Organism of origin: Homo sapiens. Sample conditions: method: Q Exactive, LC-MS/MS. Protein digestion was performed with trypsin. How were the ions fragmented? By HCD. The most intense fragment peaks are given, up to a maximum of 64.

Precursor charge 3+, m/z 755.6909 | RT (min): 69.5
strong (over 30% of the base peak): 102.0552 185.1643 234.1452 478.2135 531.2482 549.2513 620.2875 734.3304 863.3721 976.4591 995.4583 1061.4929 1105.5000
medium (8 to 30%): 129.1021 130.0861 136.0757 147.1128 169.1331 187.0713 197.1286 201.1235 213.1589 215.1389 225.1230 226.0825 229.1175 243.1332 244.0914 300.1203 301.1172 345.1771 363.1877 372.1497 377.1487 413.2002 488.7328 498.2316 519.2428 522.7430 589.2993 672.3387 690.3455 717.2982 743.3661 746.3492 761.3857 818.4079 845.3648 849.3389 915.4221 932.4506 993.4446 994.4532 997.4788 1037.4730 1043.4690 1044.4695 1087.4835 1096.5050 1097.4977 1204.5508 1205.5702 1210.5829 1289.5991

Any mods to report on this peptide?
Yes, it has oxidation on M4.

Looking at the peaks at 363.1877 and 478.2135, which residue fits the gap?
Measured gap 115.0258 versus residue mass 115.0269: a match to aspartate (D).

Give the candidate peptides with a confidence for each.
LVTM[Oxidation]QTAGNEVELENAADESK, probability 0.99

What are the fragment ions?
102.06 -> E immonium; 129.10 -> y1-H2O+; 130.09 -> y1-NH3+; 147.11 -> y1+; 185.16 -> a2+; 187.07 -> internal AD; 201.12 -> internal VT; 213.16 -> b2+; 215.14 -> internal EL-CO; 225.12 -> internal EL-H2O; 226.08 -> internal NE-H2O; 229.12 -> internal EV; 234.15 -> y2+; 243.13 -> internal EL; 244.09 -> internal NE; 345.18 -> y3-H2O+; 363.19 -> y3+; 372.15 -> internal AGNE; 377.15 -> internal TM[Oxidation]Q; 478.21 -> y4+; 488.73 -> y9++; 549.25 -> y5+; 589.30 -> b5+; 620.29 -> y6+; 672.34 -> b6-H2O+; 690.35 -> b6+; 717.30 -> y7-NH3+; 734.33 -> y7+; 761.39 -> b7+; 818.41 -> b8+; 845.36 -> y8-H2O+; 863.37 -> y8+; 915.42 -> b9-NH3+; 932.45 -> b9+; 976.46 -> y9+; 1044.47 -> b10-NH3+; 1061.49 -> b10+; 1087.48 -> y10-H2O+; 1105.50 -> y10+; 1289.60 -> b12+

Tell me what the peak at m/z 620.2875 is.
That peak, m/z 620.2875, is y6+: the last 6 residues (AADESK), charge 1+.

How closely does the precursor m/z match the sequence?
That is an error of +1.3 ppm, since the calculated m/z is 755.6899.

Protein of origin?
ATP-dependent translocase ABCB1 (ABCB1, P08183), residues 625 to 645.